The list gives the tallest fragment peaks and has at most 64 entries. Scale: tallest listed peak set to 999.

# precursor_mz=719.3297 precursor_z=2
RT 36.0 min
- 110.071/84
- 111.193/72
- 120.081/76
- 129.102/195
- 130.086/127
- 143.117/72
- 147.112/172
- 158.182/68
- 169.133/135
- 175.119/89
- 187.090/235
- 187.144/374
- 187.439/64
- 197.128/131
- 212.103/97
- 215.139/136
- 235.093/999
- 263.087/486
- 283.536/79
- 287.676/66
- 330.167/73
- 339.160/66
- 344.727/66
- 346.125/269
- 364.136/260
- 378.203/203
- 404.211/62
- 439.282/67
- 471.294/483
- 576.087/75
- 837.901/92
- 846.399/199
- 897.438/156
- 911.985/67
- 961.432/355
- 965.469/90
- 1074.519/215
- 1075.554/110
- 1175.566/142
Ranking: {"C[+45.9877]LTLDNM[+15.9949]NPNIK": 0.99}
Formula: C58H100N16O20S3
Calculated mass: 1436.6462 Da
Precursor error: -0.9 ppm
Bond coverage: 6 of 11
Measured neutral mass: 1436.645 Da
Stretches of unproven order: C1-L2, N6-N8, P9-I11
Matched peaks:
- 110.071/84 [?]
- 111.193/72 [?]
- 120.081/76 [?]
- 129.102/195 [y(1)-H2O+]
- 130.086/127 [y(1)-NH3+]
- 143.117/72 [?]
- 147.112/172 [y(1)+]
- 158.182/68 [?]
- 169.133/135 [?]
- 175.119/89 [?]
- 187.090/235 [?]
- 187.144/374 [int(LT-CO)]
- 187.439/64 [?]
- 197.128/131 [int(LT-H2O)]
- 212.103/97 [int(NP)]
- 215.139/136 [int(LT)]
- 235.093/999 [a(2)+]
- 263.087/486 [b(2)+]
- 283.536/79 [?]
- 287.676/66 [?]
- 330.167/73 [int(TLD)]
- 339.160/66 [?]
- 344.727/66 [?]
- 346.125/269 [b(3)-H2O+]
- 364.136/260 [b(3)+]
- 378.203/203 [?]
- 404.211/62 [?]
- 439.282/67 [?]
- 471.294/483 [y(4)+]
- 576.087/75 [?]
- 837.901/92 [?]
- 846.399/199 [y(7)+]
- 897.438/156 [y(8)-CH4SO+]
- 911.985/67 [?]
- 961.432/355 [y(8)+]
- 965.469/90 [?]
- 1074.519/215 [y(9)+]
- 1075.554/110 [?]
- 1175.566/142 [y(10)+]

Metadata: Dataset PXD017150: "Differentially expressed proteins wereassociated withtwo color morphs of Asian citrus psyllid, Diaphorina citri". The sample material stems from Diaphorina citri. Digestion protease: trypsin. The instrument was Q Exactive.